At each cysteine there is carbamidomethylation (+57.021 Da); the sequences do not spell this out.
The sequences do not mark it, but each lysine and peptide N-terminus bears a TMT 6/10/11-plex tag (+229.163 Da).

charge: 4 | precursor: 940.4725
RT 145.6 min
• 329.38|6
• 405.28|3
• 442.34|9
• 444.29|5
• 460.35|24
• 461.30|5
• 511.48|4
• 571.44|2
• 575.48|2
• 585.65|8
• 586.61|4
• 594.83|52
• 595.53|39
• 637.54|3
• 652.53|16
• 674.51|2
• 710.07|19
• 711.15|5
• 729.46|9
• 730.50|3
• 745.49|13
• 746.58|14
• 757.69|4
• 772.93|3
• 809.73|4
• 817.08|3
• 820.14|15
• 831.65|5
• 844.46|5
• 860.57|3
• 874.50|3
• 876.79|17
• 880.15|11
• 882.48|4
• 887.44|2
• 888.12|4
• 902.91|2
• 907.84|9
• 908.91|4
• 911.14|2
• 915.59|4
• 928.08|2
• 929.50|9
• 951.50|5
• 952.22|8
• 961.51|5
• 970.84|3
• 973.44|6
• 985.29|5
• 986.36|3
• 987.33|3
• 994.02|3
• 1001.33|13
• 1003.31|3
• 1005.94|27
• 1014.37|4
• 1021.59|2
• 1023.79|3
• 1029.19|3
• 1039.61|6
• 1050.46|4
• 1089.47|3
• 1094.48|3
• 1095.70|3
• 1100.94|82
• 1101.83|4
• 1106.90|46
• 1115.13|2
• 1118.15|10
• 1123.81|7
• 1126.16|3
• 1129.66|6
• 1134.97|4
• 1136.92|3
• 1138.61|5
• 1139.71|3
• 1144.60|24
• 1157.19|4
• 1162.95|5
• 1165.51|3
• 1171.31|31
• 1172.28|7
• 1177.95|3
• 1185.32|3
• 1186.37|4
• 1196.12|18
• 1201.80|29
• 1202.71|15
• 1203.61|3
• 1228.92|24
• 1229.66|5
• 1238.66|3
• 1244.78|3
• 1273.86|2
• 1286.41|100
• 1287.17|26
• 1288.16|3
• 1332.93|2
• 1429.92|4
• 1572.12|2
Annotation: none
Best candidate: no reliable match
Observed mass: 3757.861 Da

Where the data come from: Origin (species): Homo sapiens. The proteins had been digested by trypsin. Instrument and fragmentation method: Orbitrap Fusion Lumos, CID. Fragment masses are of low resolution, good to about 0.5 m/z.